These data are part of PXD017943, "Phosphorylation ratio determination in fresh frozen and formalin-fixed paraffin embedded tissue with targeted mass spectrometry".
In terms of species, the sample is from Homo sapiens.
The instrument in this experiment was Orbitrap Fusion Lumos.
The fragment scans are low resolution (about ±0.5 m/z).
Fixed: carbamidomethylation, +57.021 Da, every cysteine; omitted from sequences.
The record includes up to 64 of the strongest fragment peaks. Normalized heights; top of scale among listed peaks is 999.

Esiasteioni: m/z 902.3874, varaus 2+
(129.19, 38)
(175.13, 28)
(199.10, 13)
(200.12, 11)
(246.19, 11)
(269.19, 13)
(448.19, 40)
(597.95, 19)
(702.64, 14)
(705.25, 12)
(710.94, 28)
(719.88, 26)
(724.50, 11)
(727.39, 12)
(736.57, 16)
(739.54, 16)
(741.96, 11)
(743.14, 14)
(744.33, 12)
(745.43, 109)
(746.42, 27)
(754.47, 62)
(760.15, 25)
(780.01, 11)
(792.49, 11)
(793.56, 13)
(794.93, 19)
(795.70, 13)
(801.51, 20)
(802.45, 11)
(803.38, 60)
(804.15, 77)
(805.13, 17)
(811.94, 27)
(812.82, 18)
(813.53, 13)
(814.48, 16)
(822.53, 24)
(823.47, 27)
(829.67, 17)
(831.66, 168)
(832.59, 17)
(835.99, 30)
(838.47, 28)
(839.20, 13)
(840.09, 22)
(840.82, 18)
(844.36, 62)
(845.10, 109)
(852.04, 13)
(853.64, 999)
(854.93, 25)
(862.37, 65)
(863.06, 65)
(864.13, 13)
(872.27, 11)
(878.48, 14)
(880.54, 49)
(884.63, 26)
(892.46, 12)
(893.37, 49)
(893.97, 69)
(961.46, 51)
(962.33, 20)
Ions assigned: 175.13 = y1 | 448.19 = y4 | 745.43 = y7 | 710.94 = y13-H3PO4++ | 754.47 = y14-H3PO4++ | 961.46 = b9-H3PO4 | 853.64 = p-H3PO4++ | 893.37 = p-H2O++ | 746.42 = y7 13C | 962.33 = b9-H3PO4 13C
Leading candidate: TPSPESHRS[+79.9663]PAEGSER - probable, 90%
Formula: C69H111N24O31P; Monoisotopic mass: 1802.7585 Da; Cleavages seen: 3 of 15; From protein: Microtubule-associated protein 1S (MAP1S, Q66K74); Taxon: Homo sapiens; Neutral mass: 1802.760 Da